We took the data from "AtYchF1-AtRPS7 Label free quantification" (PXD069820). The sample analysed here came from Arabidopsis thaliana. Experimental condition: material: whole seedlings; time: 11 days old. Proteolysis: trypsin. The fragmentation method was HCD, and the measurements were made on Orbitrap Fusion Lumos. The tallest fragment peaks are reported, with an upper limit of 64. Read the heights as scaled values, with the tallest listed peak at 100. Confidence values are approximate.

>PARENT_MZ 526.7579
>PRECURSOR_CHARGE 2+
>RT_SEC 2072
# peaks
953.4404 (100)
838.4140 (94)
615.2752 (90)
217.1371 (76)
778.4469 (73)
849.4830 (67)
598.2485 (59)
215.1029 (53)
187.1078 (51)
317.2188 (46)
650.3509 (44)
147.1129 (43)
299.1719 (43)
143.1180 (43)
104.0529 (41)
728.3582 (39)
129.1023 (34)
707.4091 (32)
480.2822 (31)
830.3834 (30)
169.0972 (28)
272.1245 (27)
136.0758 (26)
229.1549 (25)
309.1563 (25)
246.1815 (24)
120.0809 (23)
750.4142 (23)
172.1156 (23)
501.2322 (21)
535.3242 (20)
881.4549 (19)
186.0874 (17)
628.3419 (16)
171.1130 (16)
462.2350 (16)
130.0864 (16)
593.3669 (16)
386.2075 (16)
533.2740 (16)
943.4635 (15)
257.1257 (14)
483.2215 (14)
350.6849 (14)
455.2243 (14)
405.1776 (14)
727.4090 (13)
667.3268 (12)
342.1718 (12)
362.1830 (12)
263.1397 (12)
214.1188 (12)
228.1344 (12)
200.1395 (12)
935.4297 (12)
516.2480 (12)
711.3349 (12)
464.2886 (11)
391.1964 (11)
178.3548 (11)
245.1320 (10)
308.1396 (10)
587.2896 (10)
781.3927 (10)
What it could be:
* VDGMDAFAVK - high
Theoretical neutral mass: 1051.5008 Da
Explained intensity: 39%
Bond coverage: 9 of 9
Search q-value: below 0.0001
Precursor neutral mass: 1051.501 Da
Order not fixed by the main ion series: none
Ion assignments: Imm-M = 104.0529; Imm-F = 120.0809; y1-H2O = 129.1023; y1-NH3 = 130.0864; y1 = 147.1129; a2 = 187.1078; b2 = 215.1029; y2-NH3 = 229.1549; y2 = 246.1815; b3 = 272.1245; y3 = 317.2188; y7++ = 391.1964; internal-DAFA = 405.1776; y4 = 464.2886; y5 = 535.3242; y6 = 650.3509; y7 = 781.3927; y8 = 838.4140; y9-H2O = 935.4297; y9 = 953.4404
Further peaks fit a co-eluting peptide: DKAADNIAANLYAVK, 3+, precursor 526.28. Ions: y4 = 480.2822; b5 = 501.2322; y5 = 593.3669; b6 = 615.2752; y6 = 707.4091; b7 = 728.3582; y7 = 778.4469; y8 = 849.4830